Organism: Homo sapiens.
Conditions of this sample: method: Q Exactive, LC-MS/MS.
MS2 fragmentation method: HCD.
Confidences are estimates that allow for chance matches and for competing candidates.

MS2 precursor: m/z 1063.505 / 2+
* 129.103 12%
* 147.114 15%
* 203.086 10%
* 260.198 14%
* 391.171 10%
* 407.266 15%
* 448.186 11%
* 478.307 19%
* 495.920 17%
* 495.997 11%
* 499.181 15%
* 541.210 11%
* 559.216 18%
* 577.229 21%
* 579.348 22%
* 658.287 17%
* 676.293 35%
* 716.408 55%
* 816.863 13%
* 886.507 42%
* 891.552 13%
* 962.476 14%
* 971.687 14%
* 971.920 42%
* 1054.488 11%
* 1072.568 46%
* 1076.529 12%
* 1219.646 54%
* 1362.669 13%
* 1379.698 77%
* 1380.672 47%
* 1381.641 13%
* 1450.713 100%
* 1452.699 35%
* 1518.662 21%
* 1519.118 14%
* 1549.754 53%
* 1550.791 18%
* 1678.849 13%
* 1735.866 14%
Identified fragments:
- y1-H2O, 129.103
- y1, 147.114
- b2, 203.086
- y2, 260.198
- b4, 391.171
- y3, 407.266
- b5, 448.186
- y4, 478.307
- b6-H2O, 559.216
- b6, 577.229
- y5, 579.348
- b7-H2O, 658.287
- b7, 676.293
- y6, 716.408
- y8, 886.507
- y18²⁺, 962.476
- precursor-H2O²⁺, 1054.488
- y10, 1072.568
- y11, 1219.646
- y12-NH3, 1362.669
- y12, 1379.698
- y13, 1450.713
- y14, 1549.754
- y15, 1678.849
- y16, 1735.866
Proposed sequence: MASTGEVAC(cam)FGEGIHTAFLK
Probability correct: 99%
PTMs: carbamidomethylation on C9
Elemental formula: C93H144N24O29S2
Theoretical neutral mass: 2124.9972 Da
Matched intensity: 70%
Bond coverage: 15 of 19
Protein's organism: Homo sapiens